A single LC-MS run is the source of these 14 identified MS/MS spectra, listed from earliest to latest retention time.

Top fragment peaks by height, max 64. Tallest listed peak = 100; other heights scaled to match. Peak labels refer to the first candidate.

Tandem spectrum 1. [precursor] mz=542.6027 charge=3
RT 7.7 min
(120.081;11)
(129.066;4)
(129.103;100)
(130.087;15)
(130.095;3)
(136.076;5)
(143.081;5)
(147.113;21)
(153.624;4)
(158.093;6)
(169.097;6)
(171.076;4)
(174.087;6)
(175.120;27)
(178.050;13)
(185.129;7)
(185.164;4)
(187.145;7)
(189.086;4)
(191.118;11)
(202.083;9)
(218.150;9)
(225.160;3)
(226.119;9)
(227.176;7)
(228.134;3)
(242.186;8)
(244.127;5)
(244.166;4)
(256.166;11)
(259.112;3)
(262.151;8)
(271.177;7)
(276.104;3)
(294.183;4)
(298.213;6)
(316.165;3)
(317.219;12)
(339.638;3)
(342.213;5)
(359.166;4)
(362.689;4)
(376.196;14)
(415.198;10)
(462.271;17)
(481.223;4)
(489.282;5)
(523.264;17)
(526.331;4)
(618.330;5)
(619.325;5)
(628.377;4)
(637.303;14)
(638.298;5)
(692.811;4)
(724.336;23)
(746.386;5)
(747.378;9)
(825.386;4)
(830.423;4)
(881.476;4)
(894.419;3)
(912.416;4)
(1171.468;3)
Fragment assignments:
y1 175.120
y2 262.151
y3 376.196
y4 523.264
y5 637.303
y6 724.336
y7 825.386
y8 912.416
y12++ 692.811
b2 242.186
y1-NH3 158.093
y3-NH3 359.166
y8-H2O 894.419
b2-NH3 225.160
F immonium 120.081
Peptide call: LKDKDNSTSNFNSR
Conf.: near certain, 98%
Modified residues: none
Formula: C66H108N22O26
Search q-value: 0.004

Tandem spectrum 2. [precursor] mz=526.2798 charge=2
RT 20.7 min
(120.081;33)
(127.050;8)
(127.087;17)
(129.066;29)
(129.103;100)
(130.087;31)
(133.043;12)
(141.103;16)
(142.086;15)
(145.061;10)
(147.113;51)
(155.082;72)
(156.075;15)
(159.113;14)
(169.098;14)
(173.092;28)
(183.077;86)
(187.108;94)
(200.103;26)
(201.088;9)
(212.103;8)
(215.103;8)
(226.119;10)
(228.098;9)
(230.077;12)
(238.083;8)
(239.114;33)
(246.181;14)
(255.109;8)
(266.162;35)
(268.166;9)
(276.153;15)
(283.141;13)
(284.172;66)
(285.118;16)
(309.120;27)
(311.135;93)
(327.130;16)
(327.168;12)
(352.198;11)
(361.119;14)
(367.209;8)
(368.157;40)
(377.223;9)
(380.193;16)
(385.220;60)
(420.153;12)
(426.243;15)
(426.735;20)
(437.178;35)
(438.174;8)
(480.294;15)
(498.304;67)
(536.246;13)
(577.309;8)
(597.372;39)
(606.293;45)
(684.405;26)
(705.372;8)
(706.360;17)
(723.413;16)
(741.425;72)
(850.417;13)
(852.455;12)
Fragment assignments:
y1 147.113
y2 284.172
y3 385.220
y4 498.304
y5 597.372
y6 684.405
y7 741.425
b2 183.077
b3 311.135
b4 368.157
y1-H2O 129.103
y1-NH3 130.087
y2-H2O 266.162
y3-H2O 367.209
y4-H2O 480.294
y7-H2O 723.413
y8-NH3 852.455
y8-H2O++ 426.243
y8-NH3++ 426.735
b5-H2O 437.178
b6-H2O 536.246
a2 155.082
a3 283.141
int(GS-H2O) 127.050
int(GS) 145.061
int(SV-CO) 159.113
int(SV-H2O) 169.098
int(SV) 187.108
int(AQ) 200.103
int(TH) 239.114
int(LTH) 352.198
Peptide call: (-17.03)-QAQGSVLTHK
Conf.: near certain, 99%
Modified residues: cyclisation to pyroglutamate on the N-terminus
Formula: C45H74N14O15
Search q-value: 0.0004

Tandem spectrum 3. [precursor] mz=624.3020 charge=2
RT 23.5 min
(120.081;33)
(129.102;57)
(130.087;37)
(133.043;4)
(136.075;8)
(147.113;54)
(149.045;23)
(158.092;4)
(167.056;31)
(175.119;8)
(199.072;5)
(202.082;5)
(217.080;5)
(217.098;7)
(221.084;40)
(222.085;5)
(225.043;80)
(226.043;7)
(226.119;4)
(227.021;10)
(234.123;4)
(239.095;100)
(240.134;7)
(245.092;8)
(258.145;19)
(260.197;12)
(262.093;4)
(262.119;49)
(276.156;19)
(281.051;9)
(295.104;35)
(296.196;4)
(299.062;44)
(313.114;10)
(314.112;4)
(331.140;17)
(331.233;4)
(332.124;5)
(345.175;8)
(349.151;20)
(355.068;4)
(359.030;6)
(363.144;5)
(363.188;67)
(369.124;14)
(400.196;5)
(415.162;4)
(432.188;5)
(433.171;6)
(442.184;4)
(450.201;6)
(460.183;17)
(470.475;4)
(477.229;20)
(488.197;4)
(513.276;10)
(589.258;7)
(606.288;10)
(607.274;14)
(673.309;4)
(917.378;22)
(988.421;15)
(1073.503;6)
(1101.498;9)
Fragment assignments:
y1 147.113
y2 260.197
y3 331.233
b3 400.196
b4 513.276
b5 673.309
b7 917.378
b8 988.421
b9 1101.498
y1-H2O 129.102
y1-NH3 130.087
y9-H2O 1073.503
C(cam) immonium 133.043
Peptide call: RNEIC(+57.02)EDALK
Conf.: very likely, 90%
Modified residues: carbamidomethylation on C5
Formula: C50H86N16O19S
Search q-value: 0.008

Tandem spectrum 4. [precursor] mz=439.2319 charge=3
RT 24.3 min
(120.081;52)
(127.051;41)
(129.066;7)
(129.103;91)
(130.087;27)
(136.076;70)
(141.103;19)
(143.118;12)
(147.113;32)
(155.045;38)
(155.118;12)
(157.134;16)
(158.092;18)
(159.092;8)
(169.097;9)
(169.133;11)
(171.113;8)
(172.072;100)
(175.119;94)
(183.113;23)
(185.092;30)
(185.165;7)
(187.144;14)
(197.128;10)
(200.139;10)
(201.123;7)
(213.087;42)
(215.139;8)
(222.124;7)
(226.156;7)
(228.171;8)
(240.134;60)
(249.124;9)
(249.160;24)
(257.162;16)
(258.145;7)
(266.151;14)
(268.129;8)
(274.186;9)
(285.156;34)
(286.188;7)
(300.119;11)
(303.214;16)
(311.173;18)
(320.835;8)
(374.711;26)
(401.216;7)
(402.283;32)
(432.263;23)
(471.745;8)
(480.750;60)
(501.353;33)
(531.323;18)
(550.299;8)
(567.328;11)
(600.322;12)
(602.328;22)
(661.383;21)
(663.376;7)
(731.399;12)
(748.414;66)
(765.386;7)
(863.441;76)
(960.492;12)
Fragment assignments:
y1 175.119
y2 303.214
y3 402.283
y4 501.353
y5 661.383
y6 748.414
y6++ 374.711
y7 863.441
y8 960.492
y8++ 480.750
b2 172.072
b3 285.156
y1-NH3 158.092
y2-NH3 286.188
y8-H2O++ 471.745
b2-NH3 155.045
b3-NH3 268.129
a3 257.162
int(AP-CO) 141.103
int(AP) 169.097
int(PD-CO) 185.092
int(PD) 213.087
int(VK) 228.171
int(PDS) 300.119
Peptide call: GNLAPDSC(+57.02)VVKR
Conf.: near certain, 99%
Modified residues: carbamidomethylation on C8
Formula: C54H94N18O18S
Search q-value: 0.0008

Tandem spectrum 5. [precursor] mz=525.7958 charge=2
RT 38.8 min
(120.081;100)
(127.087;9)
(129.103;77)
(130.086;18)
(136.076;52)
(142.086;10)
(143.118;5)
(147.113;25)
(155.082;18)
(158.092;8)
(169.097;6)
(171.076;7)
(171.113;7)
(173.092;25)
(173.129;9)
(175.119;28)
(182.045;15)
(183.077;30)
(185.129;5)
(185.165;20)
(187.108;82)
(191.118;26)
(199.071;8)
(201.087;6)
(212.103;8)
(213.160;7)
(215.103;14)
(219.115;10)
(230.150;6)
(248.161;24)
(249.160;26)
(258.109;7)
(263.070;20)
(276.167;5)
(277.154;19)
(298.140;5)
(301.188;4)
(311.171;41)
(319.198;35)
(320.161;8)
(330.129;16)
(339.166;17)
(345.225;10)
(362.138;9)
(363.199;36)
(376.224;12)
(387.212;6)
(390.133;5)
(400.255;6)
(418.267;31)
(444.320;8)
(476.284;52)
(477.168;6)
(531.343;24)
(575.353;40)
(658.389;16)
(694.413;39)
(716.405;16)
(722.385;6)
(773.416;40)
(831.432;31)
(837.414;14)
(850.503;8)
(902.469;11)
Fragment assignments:
y1 147.113
y2 248.161
y3 319.198
y4 418.267
y6 694.413
y8 850.503
b2 201.087
b3 258.109
y1-H2O 129.103
y1-NH3 130.086
y2-H2O 230.150
y3-H2O 301.188
y4-H2O 400.255
b2-H2O 183.077
b4-H2O 339.166
a2 173.092
int(GVY) 320.161
int(VYI) 376.224
Y immonium 136.076
Peptide call: EAGVYIVATK
Conf.: near certain, 99%
Modified residues: none
Formula: C48H79N11O15
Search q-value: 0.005

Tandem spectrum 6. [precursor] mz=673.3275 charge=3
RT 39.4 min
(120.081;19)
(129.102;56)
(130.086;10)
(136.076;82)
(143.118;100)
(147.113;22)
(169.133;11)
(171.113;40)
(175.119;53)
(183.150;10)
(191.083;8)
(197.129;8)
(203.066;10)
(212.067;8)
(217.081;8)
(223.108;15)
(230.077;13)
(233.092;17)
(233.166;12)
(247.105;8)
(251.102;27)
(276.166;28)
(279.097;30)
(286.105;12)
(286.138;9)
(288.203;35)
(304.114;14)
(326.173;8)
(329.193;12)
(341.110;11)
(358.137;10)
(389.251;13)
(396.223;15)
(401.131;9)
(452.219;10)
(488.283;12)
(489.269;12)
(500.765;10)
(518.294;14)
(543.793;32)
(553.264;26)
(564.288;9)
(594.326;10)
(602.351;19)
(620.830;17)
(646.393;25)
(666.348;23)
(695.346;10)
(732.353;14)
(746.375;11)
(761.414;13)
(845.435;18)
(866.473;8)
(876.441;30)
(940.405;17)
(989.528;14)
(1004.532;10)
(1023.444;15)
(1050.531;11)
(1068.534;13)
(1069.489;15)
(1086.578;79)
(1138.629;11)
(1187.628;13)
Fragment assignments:
y1 175.119
y2 288.203
y3 389.251
y4 518.294
y5 646.393
y6 761.414
y7 876.441
y8 989.528
y9 1086.578
y9++ 543.793
y10 1187.628
y12++ 695.346
b2 171.113
b3 286.138
a2 143.118
int(TSD-H2O) 286.105
int(TSD) 304.114
int(PID) 326.173
int(DNQ) 358.137
Peptide call: AVDNQTSDTPIDDKETIR
Conf.: near certain, 99%
Modified residues: none
Formula: C82H136N24O35
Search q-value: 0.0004

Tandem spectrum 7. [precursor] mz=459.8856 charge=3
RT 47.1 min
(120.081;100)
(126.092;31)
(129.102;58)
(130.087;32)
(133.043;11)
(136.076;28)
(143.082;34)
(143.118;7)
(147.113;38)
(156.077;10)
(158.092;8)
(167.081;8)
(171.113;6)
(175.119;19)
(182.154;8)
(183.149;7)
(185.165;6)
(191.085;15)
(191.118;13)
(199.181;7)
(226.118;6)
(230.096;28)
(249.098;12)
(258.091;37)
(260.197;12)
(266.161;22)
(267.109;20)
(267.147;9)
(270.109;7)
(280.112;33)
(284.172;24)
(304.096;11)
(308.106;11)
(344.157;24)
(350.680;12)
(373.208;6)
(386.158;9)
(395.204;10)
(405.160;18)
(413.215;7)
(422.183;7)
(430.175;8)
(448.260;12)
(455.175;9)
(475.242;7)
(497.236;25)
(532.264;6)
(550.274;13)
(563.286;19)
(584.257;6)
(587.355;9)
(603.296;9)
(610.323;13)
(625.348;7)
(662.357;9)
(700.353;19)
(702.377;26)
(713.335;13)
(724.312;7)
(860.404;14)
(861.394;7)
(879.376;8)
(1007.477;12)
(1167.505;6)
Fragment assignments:
y1 147.113
y2 284.172
y3 413.215
y4 550.274
y5 713.335
y6 860.404
y7 1007.477
y8 1167.505
y8++ 584.257
y1-H2O 129.102
y1-NH3 130.087
y2-H2O 266.161
y2-NH3 267.147
y3-H2O 395.204
y4-H2O 532.264
a2 183.149
int(PC(+57.02)F) 405.160
int(YHE) 430.175
int(C(+57.02)FF) 455.175
F immonium 120.081
C(cam) immonium 133.043
Y immonium 136.076
Peptide call: IPC(+57.02)FFYHEHK
Conf.: near certain, 99%
Modified residues: carbamidomethylation on C3
Formula: C66H88N16O15S
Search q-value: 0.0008

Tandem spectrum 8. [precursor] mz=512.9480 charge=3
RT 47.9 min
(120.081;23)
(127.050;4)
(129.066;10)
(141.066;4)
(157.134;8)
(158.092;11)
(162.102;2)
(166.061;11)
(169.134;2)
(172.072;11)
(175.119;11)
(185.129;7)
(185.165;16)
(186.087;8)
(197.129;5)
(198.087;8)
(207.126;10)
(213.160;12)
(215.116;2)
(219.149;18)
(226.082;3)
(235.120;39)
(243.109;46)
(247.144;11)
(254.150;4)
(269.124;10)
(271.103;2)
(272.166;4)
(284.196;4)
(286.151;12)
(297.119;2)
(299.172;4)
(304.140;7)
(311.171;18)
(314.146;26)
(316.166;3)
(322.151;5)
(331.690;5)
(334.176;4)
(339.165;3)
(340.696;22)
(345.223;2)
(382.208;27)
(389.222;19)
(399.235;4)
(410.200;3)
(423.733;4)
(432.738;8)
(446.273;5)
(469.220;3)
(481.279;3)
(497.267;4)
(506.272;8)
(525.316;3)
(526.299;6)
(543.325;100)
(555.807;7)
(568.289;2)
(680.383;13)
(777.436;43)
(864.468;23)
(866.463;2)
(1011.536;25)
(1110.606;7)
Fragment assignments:
y1 175.119
y3 345.223
y4 446.273
y5 543.325
y5++ 272.166
y6 680.383
y6++ 340.696
y7 777.436
y7++ 389.222
y8 864.468
y8++ 432.738
y9 1011.536
y9++ 506.272
y10 1110.606
y10++ 555.807
b2 129.066
b3 243.109
b4 314.146
b6 526.299
y1-NH3 158.092
y5-H2O 525.316
y6-H2O++ 331.690
y8-H2O++ 423.733
y9-H2O++ 497.267
b3-NH3 226.082
b4-NH3 297.119
b5-NH3 410.200
a3 215.116
a4 286.151
int(AI-CO) 157.134
int(GN) 172.072
int(AI) 185.129
int(IV-CO) 185.165
int(NA) 186.087
int(PH-CO) 207.126
int(IV) 213.160
int(VF-CO) 219.149
int(PH) 235.120
int(VF) 247.144
int(AIV) 284.196
int(NAI) 299.172
int(SPH-H2O) 304.140
int(VFS-H2O) 316.166
int(SPH) 322.151
int(VFS) 334.176
int(FSPH) 469.220
F immonium 120.081
Peptide call: AGNAIVFSPHPTAVR
Conf.: near certain, 99%
Modified residues: none
Formula: C69H109N21O19
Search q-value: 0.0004

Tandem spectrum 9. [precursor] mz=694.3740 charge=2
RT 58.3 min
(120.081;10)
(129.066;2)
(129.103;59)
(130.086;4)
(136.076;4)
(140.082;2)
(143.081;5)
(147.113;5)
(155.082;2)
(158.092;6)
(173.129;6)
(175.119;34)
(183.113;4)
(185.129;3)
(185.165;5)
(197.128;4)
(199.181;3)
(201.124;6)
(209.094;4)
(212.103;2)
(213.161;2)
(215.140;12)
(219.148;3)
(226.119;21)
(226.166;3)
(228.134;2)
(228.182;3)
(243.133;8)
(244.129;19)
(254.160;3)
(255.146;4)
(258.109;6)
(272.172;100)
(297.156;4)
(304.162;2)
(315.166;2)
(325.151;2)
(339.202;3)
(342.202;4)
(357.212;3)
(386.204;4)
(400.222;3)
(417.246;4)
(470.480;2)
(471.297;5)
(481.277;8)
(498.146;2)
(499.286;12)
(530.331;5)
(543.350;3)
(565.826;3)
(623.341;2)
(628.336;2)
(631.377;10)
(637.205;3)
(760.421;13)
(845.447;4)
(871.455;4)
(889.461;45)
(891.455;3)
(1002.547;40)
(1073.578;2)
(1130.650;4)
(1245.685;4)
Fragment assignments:
y1 175.119
y2 304.162
y3 417.246
y4 530.331
y5 631.377
y6 760.421
y7 889.461
y8 1002.547
y9 1130.650
y9++ 565.826
y10 1245.685
y10++ 623.341
b2 143.081
b3 258.109
b4 386.204
b5 499.286
b6 628.336
y1-NH3 158.092
y3-NH3 400.222
y7-H2O 871.455
b5-H2O 481.277
a5 471.297
int(ADK) 315.166
int(DKL) 357.212
Peptide call: AADKLEETILER
Conf.: near certain, 99%
Modified residues: none
Formula: C59H102N16O22
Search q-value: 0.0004

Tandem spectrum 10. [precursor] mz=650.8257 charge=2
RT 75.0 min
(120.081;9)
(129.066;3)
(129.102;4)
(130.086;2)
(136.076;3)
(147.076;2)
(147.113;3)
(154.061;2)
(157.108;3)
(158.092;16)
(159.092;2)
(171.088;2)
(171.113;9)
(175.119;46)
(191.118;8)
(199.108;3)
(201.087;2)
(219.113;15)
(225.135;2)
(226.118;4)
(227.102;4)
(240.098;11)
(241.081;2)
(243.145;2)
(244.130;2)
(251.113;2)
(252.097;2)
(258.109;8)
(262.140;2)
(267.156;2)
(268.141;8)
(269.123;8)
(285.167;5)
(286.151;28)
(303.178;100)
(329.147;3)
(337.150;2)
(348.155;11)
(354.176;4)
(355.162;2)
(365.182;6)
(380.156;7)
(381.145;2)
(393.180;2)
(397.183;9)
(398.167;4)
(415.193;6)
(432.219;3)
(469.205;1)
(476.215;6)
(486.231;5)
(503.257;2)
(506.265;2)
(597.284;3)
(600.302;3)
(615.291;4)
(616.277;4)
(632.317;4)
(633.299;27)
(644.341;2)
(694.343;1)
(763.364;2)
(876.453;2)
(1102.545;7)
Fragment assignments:
y1 147.113
y2 262.140
y3 393.180
y4 506.265
y7 763.364
y8 876.453
y10 1102.545
y11++ 600.302
b2 199.108
y1-H2O 129.102
y1-NH3 130.086
y2-H2O 244.130
a2 171.113
Peptide call: TPPELAADIMDK
Conf.: very likely, 90%
Modified residues: none
Formula: C56H93N13O20S
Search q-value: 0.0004

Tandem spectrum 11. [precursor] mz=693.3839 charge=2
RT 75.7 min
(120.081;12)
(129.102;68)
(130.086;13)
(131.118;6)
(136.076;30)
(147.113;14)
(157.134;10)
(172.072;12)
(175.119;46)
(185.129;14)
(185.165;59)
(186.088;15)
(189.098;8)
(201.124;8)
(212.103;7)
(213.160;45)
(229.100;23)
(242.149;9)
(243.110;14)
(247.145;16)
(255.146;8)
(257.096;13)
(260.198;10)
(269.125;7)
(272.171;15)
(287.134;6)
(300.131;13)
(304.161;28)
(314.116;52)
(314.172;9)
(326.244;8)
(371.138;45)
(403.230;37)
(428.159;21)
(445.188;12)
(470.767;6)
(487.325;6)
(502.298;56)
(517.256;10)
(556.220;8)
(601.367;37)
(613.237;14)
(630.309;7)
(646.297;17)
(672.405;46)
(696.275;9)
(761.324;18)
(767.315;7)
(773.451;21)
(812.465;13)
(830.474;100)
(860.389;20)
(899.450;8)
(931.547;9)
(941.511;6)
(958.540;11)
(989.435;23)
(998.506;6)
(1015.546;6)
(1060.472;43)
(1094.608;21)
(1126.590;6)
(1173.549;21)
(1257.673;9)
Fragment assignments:
y1 147.113
y2 260.198
y4 487.325
y8 931.547
y9 1094.608
y10 1257.673
b7 899.450
b9 1126.590
y1-H2O 129.102
y1-NH3 130.086
Y immonium 136.076
Peptide call: KYYTTIENLIK
Conf.: very likely, 90%
Modified residues: none
Formula: C65H104N14O19
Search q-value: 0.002

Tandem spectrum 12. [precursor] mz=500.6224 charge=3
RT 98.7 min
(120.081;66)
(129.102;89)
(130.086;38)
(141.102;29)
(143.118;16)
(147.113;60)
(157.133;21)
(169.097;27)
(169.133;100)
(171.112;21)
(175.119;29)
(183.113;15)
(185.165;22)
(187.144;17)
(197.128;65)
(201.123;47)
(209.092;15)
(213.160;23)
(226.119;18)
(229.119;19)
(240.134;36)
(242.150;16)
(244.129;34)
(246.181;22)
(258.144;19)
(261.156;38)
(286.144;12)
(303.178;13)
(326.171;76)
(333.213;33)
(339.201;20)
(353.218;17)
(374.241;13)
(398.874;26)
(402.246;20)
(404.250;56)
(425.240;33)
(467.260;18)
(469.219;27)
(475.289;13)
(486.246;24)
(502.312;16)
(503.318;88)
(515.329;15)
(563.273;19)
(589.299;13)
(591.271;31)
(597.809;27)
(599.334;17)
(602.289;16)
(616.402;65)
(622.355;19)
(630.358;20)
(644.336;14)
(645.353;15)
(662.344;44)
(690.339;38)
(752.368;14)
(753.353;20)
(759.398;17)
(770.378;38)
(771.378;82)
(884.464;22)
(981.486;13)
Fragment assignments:
y1 147.113
y2 246.181
y3 333.213
y4 404.250
y5 503.318
y6 616.402
b4 486.246
b5 599.334
b7 771.378
b8 884.464
y1-H2O 129.102
y1-NH3 130.086
b4-NH3 469.219
int(VAS-H2O) 240.134
int(VAS) 258.144
Peptide call: KWGNIGDIIVASVK
Conf.: near certain, 99%
Modified residues: none
Formula: C69H114N18O19
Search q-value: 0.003

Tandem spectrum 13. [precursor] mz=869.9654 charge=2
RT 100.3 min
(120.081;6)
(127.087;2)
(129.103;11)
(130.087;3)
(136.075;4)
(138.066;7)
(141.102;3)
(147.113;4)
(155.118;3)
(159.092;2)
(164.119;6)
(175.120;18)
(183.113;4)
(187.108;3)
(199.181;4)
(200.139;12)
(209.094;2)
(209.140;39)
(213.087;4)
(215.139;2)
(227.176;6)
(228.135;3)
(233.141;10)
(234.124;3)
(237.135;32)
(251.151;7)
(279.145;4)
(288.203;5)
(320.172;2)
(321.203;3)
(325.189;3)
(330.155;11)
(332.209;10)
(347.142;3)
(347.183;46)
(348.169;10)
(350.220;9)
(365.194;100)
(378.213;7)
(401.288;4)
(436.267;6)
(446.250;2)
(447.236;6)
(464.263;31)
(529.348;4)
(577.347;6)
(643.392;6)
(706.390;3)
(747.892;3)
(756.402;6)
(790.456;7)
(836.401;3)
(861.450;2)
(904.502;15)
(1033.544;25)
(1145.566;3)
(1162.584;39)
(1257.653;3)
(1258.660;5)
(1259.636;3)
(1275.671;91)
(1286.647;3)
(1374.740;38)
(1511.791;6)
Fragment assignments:
y1 175.120
y2 288.203
y3 401.288
y4 529.348
y5 643.392
y6 790.456
y7 904.502
y8 1033.544
y9 1162.584
y10 1275.671
y11 1374.740
y12 1511.791
y12++ 756.402
b2 228.135
b3 365.194
b4 464.263
b5 577.347
b6 706.390
y9-NH3 1145.566
y10-H2O 1257.653
y12-NH3++ 747.892
b3-H2O 347.183
b3-NH3 348.169
b4-H2O 446.250
b4-NH3 447.236
a2 200.139
a4 436.267
precursor-NH3++ 861.450
int(LI-CO) 199.181
int(HV-CO) 209.140
int(LI) 227.176
int(HV) 237.135
int(LH) 251.151
int(LHV) 350.220
F immonium 120.081
y10-H2O 13C 1258.660
Peptide call: NLHVLEENFNQLIR
Conf.: near certain, 99%
Modified residues: none
Formula: C77H123N23O23
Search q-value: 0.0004

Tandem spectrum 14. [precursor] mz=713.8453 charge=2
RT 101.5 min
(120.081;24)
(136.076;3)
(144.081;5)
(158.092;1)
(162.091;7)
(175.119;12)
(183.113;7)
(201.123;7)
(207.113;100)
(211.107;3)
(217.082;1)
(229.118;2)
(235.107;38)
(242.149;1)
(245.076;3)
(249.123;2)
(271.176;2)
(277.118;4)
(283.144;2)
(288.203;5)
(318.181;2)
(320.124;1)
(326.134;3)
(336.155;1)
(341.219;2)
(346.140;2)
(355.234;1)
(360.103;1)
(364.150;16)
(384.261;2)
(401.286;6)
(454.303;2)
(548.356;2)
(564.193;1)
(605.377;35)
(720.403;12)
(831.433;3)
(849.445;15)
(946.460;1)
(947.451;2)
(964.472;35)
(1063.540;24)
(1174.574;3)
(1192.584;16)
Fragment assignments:
y1 175.119
y2 288.203
y3 401.286
y4 548.356
y5 605.377
y6 720.403
y7 849.445
y8 964.472
y9 1063.540
y10 1192.584
b2 235.107
b3 364.150
y1-NH3 158.092
y2-NH3 271.176
y3-NH3 384.261
y7-H2O 831.433
y8-H2O 946.460
y8-NH3 947.451
y10-H2O 1174.574
b3-H2O 346.140
a2 207.113
a3 336.155
int(EV-CO) 201.123
int(EV-H2O) 211.107
int(DE-CO) 217.082
int(EV) 229.118
int(DE) 245.076
int(FE-CO) 249.123
int(FE) 277.118
int(GFL) 318.181
int(DGF) 320.124
int(DED) 360.103
F immonium 120.081
Peptide call: SFEVDEDGFLLR
Conf.: near certain, 99%
Modified residues: none
Formula: C64H95N15O22
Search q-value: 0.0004

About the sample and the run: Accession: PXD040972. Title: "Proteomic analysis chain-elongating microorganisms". Digestion: trypsin. MS/MS on Q Exactive, fragmentation by HCD.